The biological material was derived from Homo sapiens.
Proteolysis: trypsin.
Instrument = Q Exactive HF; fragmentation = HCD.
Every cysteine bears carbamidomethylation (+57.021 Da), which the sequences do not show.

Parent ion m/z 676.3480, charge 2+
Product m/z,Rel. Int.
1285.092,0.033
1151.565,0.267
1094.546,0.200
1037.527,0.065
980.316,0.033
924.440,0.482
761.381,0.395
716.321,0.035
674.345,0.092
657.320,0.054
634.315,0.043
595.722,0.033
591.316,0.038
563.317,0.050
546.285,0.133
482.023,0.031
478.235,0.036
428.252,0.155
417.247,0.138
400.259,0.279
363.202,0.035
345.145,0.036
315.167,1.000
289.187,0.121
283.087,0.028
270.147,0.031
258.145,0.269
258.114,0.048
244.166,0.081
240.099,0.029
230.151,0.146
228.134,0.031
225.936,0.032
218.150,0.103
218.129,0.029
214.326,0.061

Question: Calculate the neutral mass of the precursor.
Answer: First m/z − 1.00728, then × 2: 1350.681 Da.

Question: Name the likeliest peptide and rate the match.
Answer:
1) K(+72.02)GGLYSQEQAAK, strong, 90%

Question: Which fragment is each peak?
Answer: 218.150 (y2), 289.187 (y3), 417.247 (y4), 546.285 (y5), 674.345 (y6), 761.381 (y7), 924.440 (y8), 1037.527 (y9), 1094.546 (y10), 1151.565 (y11), 258.145 (b2), 315.167 (b3), 428.252 (b4), 591.316 (b5), 657.320 (y6-NH3), 230.151 (a2), 563.317 (a5), 228.134 (internal GGL)

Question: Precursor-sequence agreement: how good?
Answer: Error +2.6 ppm vs. calculated m/z 676.3462.

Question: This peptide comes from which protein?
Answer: Guanine nucleotide-binding protein-like 3-like protein (GNL3L, Q9NVN8), residues 375 to 386.

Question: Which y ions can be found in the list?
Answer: y2, y3, y4, y5, y6, y7, y8, y9, y10 and y11.

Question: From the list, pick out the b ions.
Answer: b2, b3, b4 and b5.